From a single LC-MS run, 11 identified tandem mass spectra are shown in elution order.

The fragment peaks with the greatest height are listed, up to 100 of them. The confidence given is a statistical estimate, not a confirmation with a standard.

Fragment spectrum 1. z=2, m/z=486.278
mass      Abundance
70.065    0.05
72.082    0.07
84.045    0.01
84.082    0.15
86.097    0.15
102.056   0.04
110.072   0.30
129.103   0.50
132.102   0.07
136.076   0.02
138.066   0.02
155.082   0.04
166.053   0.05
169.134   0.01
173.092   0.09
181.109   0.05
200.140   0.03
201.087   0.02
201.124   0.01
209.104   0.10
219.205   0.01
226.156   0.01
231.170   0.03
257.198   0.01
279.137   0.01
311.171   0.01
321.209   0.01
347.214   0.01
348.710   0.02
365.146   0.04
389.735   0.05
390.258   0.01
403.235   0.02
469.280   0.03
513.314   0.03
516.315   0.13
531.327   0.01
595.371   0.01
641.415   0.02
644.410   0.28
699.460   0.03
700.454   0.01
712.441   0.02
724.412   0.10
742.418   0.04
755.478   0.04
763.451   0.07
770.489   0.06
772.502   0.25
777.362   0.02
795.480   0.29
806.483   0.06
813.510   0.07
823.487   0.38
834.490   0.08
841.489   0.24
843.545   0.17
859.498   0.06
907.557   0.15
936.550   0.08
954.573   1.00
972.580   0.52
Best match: HAKRVTIM[Oxidation], 0.90
Share of listed intensity explained: 18%
Observed mass: 970.541 Da
Residues the ladder does not order: K3-T6
Fragment matches: 166.05 = y1 | 279.14 = y2 | 763.45 = y6 | 834.49 = y7 | 209.10 = b2 | 347.21 = b6²⁺ | 102.06 = y1-CH4SO | 770.49 = y7-CH4SO | 181.11 = a2 | 72.08 = imm V | 84.08 = imm K-NH3 | 86.10 = imm L/I | 110.07 = imm H
Probably co-isolated: EAKKREVL (2+, m/z 486.80): 132.10 = y1 | 201.09 = b2 | 231.17 = y2 | 516.32 = y4 | 644.41 = y5 | 742.42 = b6 | 772.50 = y6 | 841.49 = b7 | 843.55 = y7

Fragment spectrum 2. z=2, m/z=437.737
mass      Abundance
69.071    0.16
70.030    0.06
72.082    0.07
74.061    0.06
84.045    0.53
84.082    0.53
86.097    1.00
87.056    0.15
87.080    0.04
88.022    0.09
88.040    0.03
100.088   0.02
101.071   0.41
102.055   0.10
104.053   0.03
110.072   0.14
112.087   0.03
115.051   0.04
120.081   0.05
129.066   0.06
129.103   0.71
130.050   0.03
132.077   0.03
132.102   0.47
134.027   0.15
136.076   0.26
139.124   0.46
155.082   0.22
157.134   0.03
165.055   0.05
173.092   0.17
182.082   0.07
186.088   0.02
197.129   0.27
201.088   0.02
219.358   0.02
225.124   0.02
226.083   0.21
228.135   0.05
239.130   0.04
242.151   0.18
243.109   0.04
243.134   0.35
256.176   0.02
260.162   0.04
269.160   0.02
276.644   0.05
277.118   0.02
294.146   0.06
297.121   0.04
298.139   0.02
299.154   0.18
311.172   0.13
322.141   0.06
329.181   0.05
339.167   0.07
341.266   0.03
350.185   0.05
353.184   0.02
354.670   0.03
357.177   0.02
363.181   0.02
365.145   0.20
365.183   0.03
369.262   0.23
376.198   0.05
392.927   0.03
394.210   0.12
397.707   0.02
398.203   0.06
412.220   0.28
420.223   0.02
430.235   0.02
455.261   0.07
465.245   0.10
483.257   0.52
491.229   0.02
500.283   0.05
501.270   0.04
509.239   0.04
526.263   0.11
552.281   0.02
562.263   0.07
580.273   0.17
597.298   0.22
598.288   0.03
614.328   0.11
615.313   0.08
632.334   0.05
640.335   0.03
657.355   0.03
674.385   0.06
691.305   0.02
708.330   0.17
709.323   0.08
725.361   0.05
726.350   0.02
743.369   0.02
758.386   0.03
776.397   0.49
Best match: EAKTANQL, 0.99
Share of listed intensity explained: 47%
Protein: DNA repair protein RAD50 (RAD50, Q92878)
Organism: Homo sapiens
Observed mass: 873.459 Da
Residues the ladder does not order: E1-A2
Fragment matches: 132.10 = y1 | 260.16 = y2 | 674.39 = y6 | 201.09 = b2 | 329.18 = b3 | 430.24 = b4 | 501.27 = b5 | 615.31 = b6 | 743.37 = b7 | 242.15 = y2-H2O | 243.13 = y2-NH3 | 357.18 = y3-NH3 | 657.36 = y6-NH3 | 311.17 = b3-H2O | 412.22 = b4-H2O | 483.26 = b5-H2O | 597.30 = b6-H2O | 598.29 = b6-NH3 | 299.15 = b6-H2O²⁺ | 725.36 = b7-H2O | 726.35 = b7-NH3 | 363.18 = b7-H2O²⁺ | 102.06 = a1 | 173.09 = a2 | 74.06 = imm T | 84.05 = imm E-H2O | 84.08 = imm K-NH3 | 86.10 = imm L/I | 87.06 = imm N | 101.07 = imm Q

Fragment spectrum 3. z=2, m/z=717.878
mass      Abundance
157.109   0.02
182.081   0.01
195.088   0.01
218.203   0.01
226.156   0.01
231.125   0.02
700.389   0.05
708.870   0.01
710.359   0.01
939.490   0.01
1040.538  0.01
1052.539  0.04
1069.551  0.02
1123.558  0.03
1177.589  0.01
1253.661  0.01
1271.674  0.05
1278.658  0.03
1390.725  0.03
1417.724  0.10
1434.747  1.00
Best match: RTHTTSASARALY, 0.90
Share of listed intensity explained: 75%
Protein: Phenylalanine--tRNA ligase alpha subunit (FARSA, Q9Y285)
Organism: Homo sapiens
Observed mass: 1433.741 Da
Residues the ladder does not order: R1-T2, T5-R10, A11-L12
Fragment matches: 182.08 = y1 | 939.49 = y9 | 1040.54 = y10 | 1177.59 = y11 | 1069.55 = b10 | 1253.66 = b12 | 1123.56 = b11-NH3 | 708.87 = precursor-H2O²⁺ | 1434.75 = precursor

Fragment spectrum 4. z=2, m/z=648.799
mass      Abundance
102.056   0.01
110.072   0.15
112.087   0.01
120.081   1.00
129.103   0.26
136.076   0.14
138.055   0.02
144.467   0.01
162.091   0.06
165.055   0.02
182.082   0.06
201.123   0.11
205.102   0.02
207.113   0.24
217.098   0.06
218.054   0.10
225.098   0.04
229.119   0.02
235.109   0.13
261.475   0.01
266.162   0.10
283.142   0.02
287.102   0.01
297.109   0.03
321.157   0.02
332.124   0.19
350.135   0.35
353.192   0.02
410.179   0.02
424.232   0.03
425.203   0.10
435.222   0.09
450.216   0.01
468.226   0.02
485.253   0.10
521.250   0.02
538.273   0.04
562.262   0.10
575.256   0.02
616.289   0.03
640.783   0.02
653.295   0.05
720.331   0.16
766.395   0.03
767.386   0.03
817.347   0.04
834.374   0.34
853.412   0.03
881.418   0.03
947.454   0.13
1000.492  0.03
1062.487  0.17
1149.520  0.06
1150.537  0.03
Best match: FSDINASHKDY, 0.99
Share of listed intensity explained: 77%
Protein: Serpin B7 (SERPINB7, O75635)
Organism: Homo sapiens
Observed mass: 1295.583 Da
Residues the ladder does not order: A6-S7
Fragment matches: 182.08 = y1 | 297.11 = y2 | 425.20 = y3 | 562.26 = y4 | 720.33 = y6 | 834.37 = y7 | 947.45 = y8 | 1062.49 = y9 | 1149.52 = y10 | 575.26 = y10²⁺ | 235.11 = b2 | 350.14 = b3 | 1000.49 = b9 | 817.35 = y7-NH3 | 217.10 = b2-H2O | 332.12 = b3-H2O | 207.11 = a2 | 201.12 = int. DI-CO | 225.10 = int. SH | 229.12 = int. DI | 266.16 = int. HK | 353.19 = int. SHK | 410.18 = int. NASH | 424.23 = int. ASHK | 110.07 = imm H | 120.08 = imm F | 136.08 = imm Y

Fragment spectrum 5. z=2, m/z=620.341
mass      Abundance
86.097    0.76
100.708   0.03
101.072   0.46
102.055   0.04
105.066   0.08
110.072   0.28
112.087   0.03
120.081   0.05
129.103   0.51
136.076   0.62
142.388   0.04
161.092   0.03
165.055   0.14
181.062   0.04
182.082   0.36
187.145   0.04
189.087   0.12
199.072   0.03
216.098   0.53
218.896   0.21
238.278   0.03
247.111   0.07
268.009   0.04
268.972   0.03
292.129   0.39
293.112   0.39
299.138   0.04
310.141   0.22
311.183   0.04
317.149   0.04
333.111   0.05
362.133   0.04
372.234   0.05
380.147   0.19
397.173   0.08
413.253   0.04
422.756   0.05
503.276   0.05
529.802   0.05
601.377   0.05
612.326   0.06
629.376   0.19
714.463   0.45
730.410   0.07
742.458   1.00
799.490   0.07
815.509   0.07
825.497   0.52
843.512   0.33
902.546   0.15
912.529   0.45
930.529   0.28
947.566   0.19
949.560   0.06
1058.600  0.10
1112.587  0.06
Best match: KSRSGLITSQY, 0.99
Share of listed intensity explained: 77%
Protein: Microtubule-associated serine/threonine-protein kinase 2 (MAST2, Q6P0Q8)
Organism: Homo sapiens
Observed mass: 1238.667 Da
Residues the ladder does not order: K1-R3, S4-L6
Fragment matches: 182.08 = y1 | 310.14 = y2 | 397.17 = y3 | 372.23 = b3 | 629.38 = b6 | 742.46 = b7 | 843.51 = b8 | 930.53 = b9 | 1058.60 = b10 | 529.80 = b10²⁺ | 292.13 = y2-H2O | 293.11 = y2-NH3 | 380.15 = y3-NH3 | 825.50 = b8-H2O | 413.25 = b8-H2O²⁺ | 912.53 = b9-H2O | 601.38 = a6 | 714.46 = a7 | 815.51 = a8 | 902.55 = a9 | 161.09 = int. TS-CO | 189.09 = int. TS | 216.10 = int. SQ | 299.14 = int. TSQ-H2O | 317.15 = int. TSQ | 86.10 = imm L/I | 101.07 = imm Q | 112.09 = imm R-NH3 | 136.08 = imm Y

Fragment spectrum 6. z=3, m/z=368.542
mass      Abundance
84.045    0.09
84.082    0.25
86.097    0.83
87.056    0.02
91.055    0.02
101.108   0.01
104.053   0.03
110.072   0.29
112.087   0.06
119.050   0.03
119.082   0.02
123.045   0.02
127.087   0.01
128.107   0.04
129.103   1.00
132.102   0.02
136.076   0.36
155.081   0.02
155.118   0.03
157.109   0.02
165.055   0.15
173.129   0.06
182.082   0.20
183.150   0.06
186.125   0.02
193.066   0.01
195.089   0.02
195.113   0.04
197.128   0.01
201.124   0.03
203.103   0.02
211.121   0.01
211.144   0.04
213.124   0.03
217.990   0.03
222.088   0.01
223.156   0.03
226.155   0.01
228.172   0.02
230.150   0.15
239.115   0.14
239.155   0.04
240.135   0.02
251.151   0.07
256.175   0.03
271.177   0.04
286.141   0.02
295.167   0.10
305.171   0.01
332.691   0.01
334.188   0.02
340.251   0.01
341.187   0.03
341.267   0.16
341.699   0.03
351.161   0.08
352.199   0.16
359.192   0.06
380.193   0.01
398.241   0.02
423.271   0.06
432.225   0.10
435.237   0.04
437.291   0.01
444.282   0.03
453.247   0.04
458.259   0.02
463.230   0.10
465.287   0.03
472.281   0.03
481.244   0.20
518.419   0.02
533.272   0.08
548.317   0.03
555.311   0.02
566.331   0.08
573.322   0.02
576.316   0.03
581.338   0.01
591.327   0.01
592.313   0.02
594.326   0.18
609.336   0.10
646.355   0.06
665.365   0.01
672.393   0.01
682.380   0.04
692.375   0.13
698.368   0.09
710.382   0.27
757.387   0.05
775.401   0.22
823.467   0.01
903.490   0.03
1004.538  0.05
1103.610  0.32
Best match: VTKELTHIY, 0.99
Share of listed intensity explained: 47%
Protein: Oxysterol-binding protein 1 (OSBP, P22059)
Organism: Homo sapiens
Observed mass: 1102.604 Da
Residues the ladder does not order: none
Fragment matches: 182.08 = y1 | 295.17 = y2 | 432.23 = y3 | 533.27 = y4 | 646.36 = y5 | 775.40 = y6 | 903.49 = y7 | 1004.54 = y8 | 201.12 = b2 | 458.26 = b4 | 672.39 = b6 | 757.39 = y6-H2O | 173.13 = a2 | 1103.61 = precursor | 334.19 = int. LTH-H2O | 352.20 = int. LTH | 359.19 = int. TKE | 481.24 = int. ELTH | 84.05 = imm E-H2O | 84.08 = imm K-NH3 | 86.10 = imm L/I | 101.11 = imm K | 110.07 = imm H | 136.08 = imm Y

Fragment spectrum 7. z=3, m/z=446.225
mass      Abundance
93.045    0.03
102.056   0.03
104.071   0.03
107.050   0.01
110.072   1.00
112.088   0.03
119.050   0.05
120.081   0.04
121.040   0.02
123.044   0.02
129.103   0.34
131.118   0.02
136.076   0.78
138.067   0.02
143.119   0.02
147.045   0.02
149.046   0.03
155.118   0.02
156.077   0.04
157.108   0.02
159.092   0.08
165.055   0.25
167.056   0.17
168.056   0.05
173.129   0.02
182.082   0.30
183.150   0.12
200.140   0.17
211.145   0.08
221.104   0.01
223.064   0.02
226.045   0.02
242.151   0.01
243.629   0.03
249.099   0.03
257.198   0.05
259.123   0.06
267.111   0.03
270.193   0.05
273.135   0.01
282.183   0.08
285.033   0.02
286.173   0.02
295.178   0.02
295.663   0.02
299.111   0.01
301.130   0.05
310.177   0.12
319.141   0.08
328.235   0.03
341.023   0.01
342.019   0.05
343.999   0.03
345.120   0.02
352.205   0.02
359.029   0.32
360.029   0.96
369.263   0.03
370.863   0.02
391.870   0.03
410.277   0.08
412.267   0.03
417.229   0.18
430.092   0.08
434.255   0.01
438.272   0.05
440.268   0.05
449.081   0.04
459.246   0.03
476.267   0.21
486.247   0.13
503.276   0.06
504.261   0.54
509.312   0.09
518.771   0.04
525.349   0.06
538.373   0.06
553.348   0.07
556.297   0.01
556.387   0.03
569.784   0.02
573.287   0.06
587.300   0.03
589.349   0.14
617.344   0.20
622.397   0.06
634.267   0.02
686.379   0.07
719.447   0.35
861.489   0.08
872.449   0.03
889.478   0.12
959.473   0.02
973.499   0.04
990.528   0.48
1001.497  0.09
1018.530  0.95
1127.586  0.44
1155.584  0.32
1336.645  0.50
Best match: RYRNLWEHY, 0.99
Share of listed intensity explained: 43%
Protein: ADP-ribosylation factor-like protein 6 (ARL6, Q9H0F7)
Organism: Homo sapiens
Observed mass: 1335.653 Da
Residues the ladder does not order: R1-N4
Fragment matches: 182.08 = y1 | 319.14 = y2 | 634.27 = y4 | 295.66 = b4²⁺ | 352.21 = b5²⁺ | 889.48 = b6 | 1018.53 = b7 | 1155.58 = b8 | 301.13 = y2-H2O | 459.25 = b3-NH3 | 573.29 = b4-NH3 | 686.38 = b5-NH3 | 872.45 = b6-NH3 | 1001.50 = b7-NH3 | 569.78 = b8-NH3²⁺ | 861.49 = a6 | 990.53 = a7 | 1127.59 = a8 | 102.06 = imm E | 110.07 = imm H | 112.09 = imm R-NH3 | 136.08 = imm Y | 159.09 = imm W

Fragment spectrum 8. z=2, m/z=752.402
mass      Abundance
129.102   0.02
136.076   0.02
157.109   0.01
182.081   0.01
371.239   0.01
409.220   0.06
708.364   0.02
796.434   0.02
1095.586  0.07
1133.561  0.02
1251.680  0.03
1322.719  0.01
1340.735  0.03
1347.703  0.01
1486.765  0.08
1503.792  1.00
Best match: RTLPQAEALDRAY, 0.99
Share of listed intensity explained: 90%
Protein: GTP:AMP phosphotransferase AK3, mitochondrial (AK3, Q9UIJ7)
Organism: Homo sapiens
Observed mass: 1502.789 Da
Residues the ladder does not order: T2-L3, P4-E7, A8-D10
Fragment matches: 182.08 = y1 | 409.22 = y3 | 708.36 = y6 | 1133.56 = y10 | 1347.70 = y12 | 371.24 = b3 | 796.43 = b7 | 1095.59 = b10 | 1251.68 = b11 | 1322.72 = b12 | 1503.79 = precursor | 136.08 = imm Y

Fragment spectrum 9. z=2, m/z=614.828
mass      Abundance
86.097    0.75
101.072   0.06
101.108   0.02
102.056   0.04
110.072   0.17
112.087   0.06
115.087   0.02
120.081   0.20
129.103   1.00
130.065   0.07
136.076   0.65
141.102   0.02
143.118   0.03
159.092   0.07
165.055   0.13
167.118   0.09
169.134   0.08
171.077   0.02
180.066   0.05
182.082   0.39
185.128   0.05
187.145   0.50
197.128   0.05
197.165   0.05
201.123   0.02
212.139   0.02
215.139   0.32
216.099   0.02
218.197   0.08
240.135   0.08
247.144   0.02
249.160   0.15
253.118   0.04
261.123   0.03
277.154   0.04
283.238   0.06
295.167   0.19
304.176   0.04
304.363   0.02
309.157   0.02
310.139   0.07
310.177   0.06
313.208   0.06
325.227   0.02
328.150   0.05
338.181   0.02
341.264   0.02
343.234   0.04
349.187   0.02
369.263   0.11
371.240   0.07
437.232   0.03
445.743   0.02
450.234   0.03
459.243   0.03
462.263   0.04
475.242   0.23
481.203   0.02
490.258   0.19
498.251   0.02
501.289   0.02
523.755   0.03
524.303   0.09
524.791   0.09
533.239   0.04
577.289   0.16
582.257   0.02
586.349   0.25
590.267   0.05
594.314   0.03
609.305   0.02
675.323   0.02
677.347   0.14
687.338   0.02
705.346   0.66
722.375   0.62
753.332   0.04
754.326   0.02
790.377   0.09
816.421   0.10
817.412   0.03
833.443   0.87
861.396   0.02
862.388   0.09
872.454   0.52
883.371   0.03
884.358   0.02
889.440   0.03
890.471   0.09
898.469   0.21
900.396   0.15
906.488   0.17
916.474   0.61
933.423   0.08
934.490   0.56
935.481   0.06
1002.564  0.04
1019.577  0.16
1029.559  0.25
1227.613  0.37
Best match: RFWSQKTLY, 0.99
Share of listed intensity explained: 56%
Protein: Chromatin-remodeling ATPase INO80 (INO80, Q9ULG1)
Organism: Homo sapiens
Observed mass: 1227.641 Da
Residues the ladder does not order: R1-F2
Fragment matches: 182.08 = y1 | 295.17 = y2 | 524.30 = y4 | 304.18 = b2 | 490.26 = b3 | 577.29 = b4 | 705.35 = b5 | 833.44 = b6 | 934.49 = b7 | 277.15 = y2-H2O | 722.38 = y6-NH3 | 687.34 = b5-H2O | 816.42 = b6-NH3 | 916.47 = b7-H2O | 459.24 = b7-NH3²⁺ | 1029.56 = b8-H2O | 462.26 = a3 | 187.15 = int. TL-CO | 197.13 = int. TL-H2O | 215.14 = int. TL | 216.10 = int. SQ | 325.23 = int. KTL-H2O | 343.23 = int. KTL | 86.10 = imm L/I | 101.07 = imm Q | 101.11 = imm K | 112.09 = imm R-NH3 | 120.08 = imm F | 136.08 = imm Y | 159.09 = imm W

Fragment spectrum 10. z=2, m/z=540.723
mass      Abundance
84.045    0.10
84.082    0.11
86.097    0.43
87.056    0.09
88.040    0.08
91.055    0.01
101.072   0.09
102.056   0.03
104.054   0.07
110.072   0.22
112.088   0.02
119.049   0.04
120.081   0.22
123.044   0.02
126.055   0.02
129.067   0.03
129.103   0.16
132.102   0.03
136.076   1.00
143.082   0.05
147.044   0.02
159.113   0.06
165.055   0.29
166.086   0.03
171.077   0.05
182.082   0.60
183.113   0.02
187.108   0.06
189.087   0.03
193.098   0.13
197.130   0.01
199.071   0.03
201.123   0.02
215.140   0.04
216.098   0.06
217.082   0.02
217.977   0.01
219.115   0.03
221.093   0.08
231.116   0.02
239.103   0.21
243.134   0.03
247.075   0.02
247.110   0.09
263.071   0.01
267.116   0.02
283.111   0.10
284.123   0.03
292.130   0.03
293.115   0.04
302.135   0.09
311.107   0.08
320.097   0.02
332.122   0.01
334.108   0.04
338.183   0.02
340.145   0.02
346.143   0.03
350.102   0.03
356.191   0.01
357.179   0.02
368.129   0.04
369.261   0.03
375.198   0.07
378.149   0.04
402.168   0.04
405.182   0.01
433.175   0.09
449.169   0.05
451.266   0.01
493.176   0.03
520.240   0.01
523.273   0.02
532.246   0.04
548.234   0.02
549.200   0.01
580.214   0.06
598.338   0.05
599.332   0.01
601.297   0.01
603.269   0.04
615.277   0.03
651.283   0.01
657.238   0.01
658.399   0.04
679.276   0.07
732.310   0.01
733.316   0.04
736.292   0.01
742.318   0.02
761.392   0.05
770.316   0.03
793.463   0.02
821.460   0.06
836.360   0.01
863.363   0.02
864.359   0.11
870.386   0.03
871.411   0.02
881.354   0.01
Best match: VSDMVM[Oxidation]YGY, 0.98
Share of listed intensity explained: 41%
Protein: Bifunctional polynucleotide phosphatase/kinase (PNKP, Q96T60)
Organism: Homo sapiens
Observed mass: 1079.431 Da
Residues the ladder does not order: V1-S2
Fragment matches: 182.08 = y1 | 239.10 = y2 | 402.17 = y3 | 549.20 = y4 | 187.11 = b2 | 302.14 = b3 | 433.18 = b4 | 532.25 = b5 | 679.28 = b6 | 221.09 = y2-H2O | 284.12 = b3-H2O | 881.35 = b8-H2O | 159.11 = a2 | 405.18 = a4 | 651.28 = a6 | 334.11 = int. SDM | 346.14 = int. DMV | 368.13 = int. M[Oxidation]YG | 493.18 = int. DMVM[Oxidation] | 88.04 = imm D | 104.05 = imm M | 136.08 = imm Y

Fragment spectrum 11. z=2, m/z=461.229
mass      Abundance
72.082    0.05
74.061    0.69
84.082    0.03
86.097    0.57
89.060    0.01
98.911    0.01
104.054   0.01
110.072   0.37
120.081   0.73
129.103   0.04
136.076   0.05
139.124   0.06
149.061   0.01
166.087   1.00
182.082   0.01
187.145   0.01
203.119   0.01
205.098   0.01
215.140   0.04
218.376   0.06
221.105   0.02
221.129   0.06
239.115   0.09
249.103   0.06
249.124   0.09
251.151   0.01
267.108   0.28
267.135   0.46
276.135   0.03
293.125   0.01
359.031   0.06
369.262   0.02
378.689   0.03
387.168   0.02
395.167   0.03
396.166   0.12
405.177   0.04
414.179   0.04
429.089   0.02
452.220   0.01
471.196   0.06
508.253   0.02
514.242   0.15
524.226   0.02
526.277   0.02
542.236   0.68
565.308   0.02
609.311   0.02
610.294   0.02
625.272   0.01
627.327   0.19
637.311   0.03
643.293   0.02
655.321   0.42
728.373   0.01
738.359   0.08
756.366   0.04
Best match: HEFGAITF, 0.99
Share of listed intensity explained: 90%
Protein: 5-aminolevulinate synthase, non-specific, mitochondrial (ALAS1, P13196)
Organism: Homo sapiens
Observed mass: 920.443 Da
Residues the ladder does not order: H1-E2
Fragment matches: 166.09 = y1 | 267.14 = y2 | 267.11 = b2 | 414.18 = b3 | 471.20 = b4 | 542.24 = b5 | 655.32 = b6 | 756.37 = b7 | 378.69 = b7²⁺ | 249.12 = y2-H2O | 249.10 = b2-H2O | 396.17 = b3-H2O | 524.23 = b5-H2O | 637.31 = b6-H2O | 738.36 = b7-H2O | 239.12 = a2 | 514.24 = a5 | 627.33 = a6 | 728.37 = a7 | 452.22 = precursor-H2O²⁺ | 187.15 = int. IT-CO | 205.10 = int. FG | 215.14 = int. IT | 276.14 = int. FGA | 405.18 = int. EFGA | 74.06 = imm T | 86.10 = imm L/I | 110.07 = imm H | 120.08 = imm F

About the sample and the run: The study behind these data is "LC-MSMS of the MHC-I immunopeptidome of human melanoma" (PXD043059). The sample originates from Homo sapiens. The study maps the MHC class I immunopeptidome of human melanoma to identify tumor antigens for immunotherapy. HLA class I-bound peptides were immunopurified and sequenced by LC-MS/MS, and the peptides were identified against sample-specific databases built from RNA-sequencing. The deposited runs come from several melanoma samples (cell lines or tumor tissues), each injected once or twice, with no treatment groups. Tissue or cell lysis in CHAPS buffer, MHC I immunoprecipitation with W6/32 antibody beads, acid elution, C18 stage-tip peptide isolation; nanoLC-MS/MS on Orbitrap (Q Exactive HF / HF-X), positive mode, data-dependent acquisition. Experimental condition: extract: MHC class I immunoprecipitated peptides. Enzyme field: none; sample not digested.